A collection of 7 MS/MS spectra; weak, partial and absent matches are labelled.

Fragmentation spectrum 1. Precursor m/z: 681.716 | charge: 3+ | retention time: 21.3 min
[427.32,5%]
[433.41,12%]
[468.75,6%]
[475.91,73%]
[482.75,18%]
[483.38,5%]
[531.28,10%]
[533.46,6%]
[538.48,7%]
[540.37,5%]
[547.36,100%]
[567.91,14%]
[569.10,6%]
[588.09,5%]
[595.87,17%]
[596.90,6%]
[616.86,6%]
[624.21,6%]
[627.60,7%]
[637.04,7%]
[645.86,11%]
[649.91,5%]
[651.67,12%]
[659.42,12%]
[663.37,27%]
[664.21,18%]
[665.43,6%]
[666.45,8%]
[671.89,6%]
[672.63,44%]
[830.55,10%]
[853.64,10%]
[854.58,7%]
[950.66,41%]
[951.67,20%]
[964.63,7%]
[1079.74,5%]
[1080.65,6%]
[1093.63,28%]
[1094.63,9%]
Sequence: TGNRHDLAVEPPAPTVLKK
Posterior probability: 0.90
Alternative assignments: none in contention
Monoisotopic mass: 2042.1273 Da; Share of listed intensity explained: 63%; Bond coverage: 4 of 18
Fragment matches:
ion	m/z
y8	853.64
y8^2+	427.32
y9 +P	950.66
y9^2+	475.91
y10 +E	1079.74
y10^2+	540.37
b8^2+	433.41
b9 +V	964.63
b9^2+	482.75
b10 +E	1093.63
b10^2+	547.36
b11^2+ +P	595.87
b6-18	663.37
y8 13C	854.58
y9 13C	951.67
b10 13C	1094.63

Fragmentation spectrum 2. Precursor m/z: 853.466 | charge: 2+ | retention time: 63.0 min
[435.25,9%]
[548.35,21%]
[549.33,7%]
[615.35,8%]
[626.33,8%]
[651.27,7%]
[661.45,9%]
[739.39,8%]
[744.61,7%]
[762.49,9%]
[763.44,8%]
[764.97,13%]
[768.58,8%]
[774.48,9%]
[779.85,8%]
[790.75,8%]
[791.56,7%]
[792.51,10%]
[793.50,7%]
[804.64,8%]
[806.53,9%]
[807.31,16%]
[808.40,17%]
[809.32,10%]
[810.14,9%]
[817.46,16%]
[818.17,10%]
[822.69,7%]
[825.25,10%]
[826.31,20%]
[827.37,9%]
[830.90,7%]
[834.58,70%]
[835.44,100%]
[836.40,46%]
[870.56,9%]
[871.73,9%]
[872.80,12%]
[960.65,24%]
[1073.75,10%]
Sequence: SVAEM[+15.9949]VLGELLLM[+15.9949]LR
Posterior probability: 0.90
Alternative assignments: none in contention
Monoisotopic mass: 1704.9154 Da; Share of listed intensity explained: 16%; Bond coverage: 6 of 14
Fragment matches:
ion	m/z
y3 +M[+15.9949]LR	435.25
y4 +L	548.35
y5 +L	661.45
y6 +L	774.48
y8 +GE	960.65
y9 +L	1073.75
b6-18	615.35
y4 13C	549.33

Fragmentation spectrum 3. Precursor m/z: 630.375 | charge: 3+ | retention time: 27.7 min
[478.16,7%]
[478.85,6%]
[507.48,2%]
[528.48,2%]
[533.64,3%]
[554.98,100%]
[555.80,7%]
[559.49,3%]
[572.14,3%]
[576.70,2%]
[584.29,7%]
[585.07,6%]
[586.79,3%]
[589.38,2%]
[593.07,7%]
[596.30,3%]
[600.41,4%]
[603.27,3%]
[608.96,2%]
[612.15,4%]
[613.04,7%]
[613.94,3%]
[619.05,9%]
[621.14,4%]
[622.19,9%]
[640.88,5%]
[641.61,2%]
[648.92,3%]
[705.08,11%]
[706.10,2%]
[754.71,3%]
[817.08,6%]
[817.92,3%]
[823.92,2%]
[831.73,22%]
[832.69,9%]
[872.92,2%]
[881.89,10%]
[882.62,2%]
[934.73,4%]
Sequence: LNPGVKLPDQNIAVVRR
Posterior probability: 0.90
Alternative assignments: none in contention
Monoisotopic mass: 1888.1007 Da; Share of listed intensity explained: 48%; Bond coverage: 4 of 16
Fragment matches:
ion	m/z
y5	600.41
y11^2+	640.88
y12^2+ +K	705.08
y15^2+ +PGV	831.73
y15^3+	554.98

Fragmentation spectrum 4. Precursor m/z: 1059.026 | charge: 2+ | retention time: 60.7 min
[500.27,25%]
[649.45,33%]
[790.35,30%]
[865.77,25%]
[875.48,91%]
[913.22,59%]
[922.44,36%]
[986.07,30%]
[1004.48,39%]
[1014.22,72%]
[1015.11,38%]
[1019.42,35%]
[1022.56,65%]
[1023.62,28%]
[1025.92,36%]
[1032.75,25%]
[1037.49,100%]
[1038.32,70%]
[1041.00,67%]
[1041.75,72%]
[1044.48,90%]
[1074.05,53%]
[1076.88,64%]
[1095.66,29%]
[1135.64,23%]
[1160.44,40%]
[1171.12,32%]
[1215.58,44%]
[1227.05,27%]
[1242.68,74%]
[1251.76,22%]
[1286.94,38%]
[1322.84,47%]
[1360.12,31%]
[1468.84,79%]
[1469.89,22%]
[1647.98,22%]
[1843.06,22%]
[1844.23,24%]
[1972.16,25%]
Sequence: YLSTALFADLFTEQELQQ
Posterior probability: 0.90
Alternative assignments: none in contention
Monoisotopic mass: 2116.0365 Da; Share of listed intensity explained: 29%; Bond coverage: 5 of 17
Fragment matches:
ion	m/z
y7	875.48
y8 +F	1022.56
y9 +L	1135.64
y12 +FAD	1468.84
b6	649.45
b10	1095.66
b11 +F	1242.68
b16	1843.06
y4-17	500.27
y8 13C	1023.62
y12 13C	1469.89
b16 13C	1844.23

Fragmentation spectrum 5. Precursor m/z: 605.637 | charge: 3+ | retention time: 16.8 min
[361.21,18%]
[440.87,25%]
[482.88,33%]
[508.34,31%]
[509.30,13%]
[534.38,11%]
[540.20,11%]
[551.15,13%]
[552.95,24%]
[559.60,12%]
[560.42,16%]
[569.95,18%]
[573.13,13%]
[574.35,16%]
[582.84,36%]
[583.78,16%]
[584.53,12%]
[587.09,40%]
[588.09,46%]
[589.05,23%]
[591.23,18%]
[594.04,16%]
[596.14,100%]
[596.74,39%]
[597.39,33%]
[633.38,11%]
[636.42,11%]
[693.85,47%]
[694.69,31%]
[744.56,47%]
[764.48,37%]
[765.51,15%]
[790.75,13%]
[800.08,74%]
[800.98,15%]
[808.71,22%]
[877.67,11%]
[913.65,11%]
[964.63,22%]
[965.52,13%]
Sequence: AKQTPLYDQHVAC[+57.0215]GAR
Posterior probability: 0.90
Alternative assignments: none in contention
Monoisotopic mass: 1813.8894 Da; Share of listed intensity explained: 20%; Bond coverage: 5 of 15
Fragment matches:
ion	m/z
y5	534.38
y6 +V	633.38
y12^2+	693.85
y13^2+ +T	744.56
y14^2+ +Q	808.71
b5-18	508.34
b10-18^2+	582.84

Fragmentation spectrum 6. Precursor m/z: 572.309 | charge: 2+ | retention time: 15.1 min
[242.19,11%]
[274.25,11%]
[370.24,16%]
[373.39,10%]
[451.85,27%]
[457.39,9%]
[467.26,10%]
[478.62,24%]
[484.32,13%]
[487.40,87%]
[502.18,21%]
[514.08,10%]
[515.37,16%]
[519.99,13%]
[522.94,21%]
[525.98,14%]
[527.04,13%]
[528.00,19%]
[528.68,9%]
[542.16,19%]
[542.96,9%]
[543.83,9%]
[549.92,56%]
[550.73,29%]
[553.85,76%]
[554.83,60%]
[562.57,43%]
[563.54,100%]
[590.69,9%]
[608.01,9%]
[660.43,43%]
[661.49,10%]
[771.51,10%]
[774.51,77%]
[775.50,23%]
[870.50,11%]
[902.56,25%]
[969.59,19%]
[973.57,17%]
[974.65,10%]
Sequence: KLDNNGVEVR
Posterior probability: 0.35
Alternative assignments: something unlisted (0.65)
Fragment matches:
ion	m/z
y2 +VR	274.25
y4 +VE	502.18
y8	902.56
y8^2+	451.85
b2 +KL	242.19
b8	870.50
b9 +V	969.59
y4-18	484.32
precursor-18^2+	563.54

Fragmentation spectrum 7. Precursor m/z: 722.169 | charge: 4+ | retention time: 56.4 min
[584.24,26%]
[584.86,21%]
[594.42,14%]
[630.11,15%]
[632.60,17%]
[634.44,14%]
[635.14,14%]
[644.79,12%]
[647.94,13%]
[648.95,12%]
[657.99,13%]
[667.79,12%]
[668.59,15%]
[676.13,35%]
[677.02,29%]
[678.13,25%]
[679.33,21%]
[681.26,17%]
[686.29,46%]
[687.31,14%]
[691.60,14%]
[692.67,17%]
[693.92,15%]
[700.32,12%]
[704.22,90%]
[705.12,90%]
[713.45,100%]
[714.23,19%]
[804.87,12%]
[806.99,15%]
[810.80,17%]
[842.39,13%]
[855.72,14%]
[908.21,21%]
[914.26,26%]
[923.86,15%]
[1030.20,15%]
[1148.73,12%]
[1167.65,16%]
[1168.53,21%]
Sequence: no peptide assigned

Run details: Proteolysis was carried out with trypsin. Acquisition details: instrument LTQ Orbitrap Elite, fragmentation CID. Fragment tolerance: 0.5 m/z.